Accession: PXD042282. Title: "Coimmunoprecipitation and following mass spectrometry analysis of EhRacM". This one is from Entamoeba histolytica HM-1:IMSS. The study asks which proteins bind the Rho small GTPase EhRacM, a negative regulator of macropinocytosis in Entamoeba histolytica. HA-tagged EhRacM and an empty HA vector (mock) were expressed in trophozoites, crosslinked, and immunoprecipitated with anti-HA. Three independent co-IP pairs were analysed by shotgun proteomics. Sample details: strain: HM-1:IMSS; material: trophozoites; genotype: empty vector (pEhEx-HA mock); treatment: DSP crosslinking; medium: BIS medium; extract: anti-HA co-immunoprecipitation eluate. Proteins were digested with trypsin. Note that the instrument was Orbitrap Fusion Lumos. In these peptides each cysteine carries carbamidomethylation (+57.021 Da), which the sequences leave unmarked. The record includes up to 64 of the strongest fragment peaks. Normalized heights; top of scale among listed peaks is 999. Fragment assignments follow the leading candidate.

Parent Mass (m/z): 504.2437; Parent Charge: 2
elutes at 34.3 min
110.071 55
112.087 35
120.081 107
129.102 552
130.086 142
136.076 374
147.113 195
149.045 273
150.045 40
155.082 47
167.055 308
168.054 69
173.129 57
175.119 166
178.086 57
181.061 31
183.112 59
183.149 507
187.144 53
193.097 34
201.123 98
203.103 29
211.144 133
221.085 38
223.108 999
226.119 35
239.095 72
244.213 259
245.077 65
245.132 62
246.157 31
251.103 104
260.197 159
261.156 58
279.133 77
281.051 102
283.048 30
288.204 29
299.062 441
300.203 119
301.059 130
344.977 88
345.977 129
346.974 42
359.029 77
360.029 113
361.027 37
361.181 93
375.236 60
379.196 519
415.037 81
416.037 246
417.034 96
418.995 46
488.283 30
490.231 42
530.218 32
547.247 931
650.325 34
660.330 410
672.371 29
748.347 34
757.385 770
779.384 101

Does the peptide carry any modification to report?
Modifications to report: none.

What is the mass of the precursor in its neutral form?
Applying (m/z − 1.00728) × 2 yields 1006.473 Da.

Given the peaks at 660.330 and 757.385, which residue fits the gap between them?
The spacing comes out at 97.055. That corresponds to proline (P), residue mass 97.053.

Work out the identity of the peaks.
223.108 [a2], 547.247 [y5], 757.385 [y7], 379.196 [y7(2+)], 183.149 [int PI-CO], 660.330 [y6], 136.076 [Imm-Y], 175.119 [y1], 211.144 [int PI], 251.103 [b2], 361.181 [y3], 112.087 [Imm-R-NH3], 530.218 [y5-NH3]

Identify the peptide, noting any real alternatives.
SYPIGEGER
How sure: almost certain

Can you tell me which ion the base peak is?
What appears at m/z 223.108 is a2, namely the first 2 residues (SY), charge 1+, minus CO.

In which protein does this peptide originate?
Uncharacterized protein (EHI_092360, C4LUZ9), residues 1952 to 1960.

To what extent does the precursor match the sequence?
The calculated value is m/z 504.2433, and the resulting error is +0.9 ppm.

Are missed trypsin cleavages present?
Count: 0.